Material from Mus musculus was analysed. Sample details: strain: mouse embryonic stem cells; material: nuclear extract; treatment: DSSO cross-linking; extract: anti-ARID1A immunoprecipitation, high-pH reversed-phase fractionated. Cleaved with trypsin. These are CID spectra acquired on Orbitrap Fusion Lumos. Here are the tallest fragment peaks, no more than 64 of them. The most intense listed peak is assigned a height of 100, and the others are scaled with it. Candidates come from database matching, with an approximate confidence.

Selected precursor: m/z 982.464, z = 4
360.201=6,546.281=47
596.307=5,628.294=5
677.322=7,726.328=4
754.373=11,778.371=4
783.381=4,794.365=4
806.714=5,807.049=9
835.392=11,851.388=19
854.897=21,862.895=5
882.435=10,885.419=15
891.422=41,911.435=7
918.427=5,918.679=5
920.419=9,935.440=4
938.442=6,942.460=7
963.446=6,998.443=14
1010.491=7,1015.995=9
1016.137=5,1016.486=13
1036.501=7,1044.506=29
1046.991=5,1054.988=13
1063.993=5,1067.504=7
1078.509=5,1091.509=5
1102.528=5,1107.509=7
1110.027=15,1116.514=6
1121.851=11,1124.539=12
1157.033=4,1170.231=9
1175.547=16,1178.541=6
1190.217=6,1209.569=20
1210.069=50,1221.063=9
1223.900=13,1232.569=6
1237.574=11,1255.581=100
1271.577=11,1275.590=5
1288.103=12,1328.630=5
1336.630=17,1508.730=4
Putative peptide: VSAPPGSSAQQNMPPQMMGGPIQASAEVAQQGTM(ox)WQGR
How sure: moderate
Could also be: VSAPPGSSAQQNMPPQMM(ox)GGPIQASAEVAQQGTMWQGR (very weak)
Localization is not certain.
Species: Mus musculus
Precursor neutral mass: 3925.827 Da
Ions assigned (top candidate):
360.20  y3
546.28  y4
794.37  y6
851.39  y7
1107.51  y9
1178.54  y10
1016.00  y19^2
1044.51  y20^2
1110.03  y21^2
1175.55  y22^2
1288.10  y24^2
1336.63  y25^2
596.31  b7
754.37  b9
882.44  b10
1010.49  b11
1124.54  b12
1255.58  b13
1237.57  b13-H2O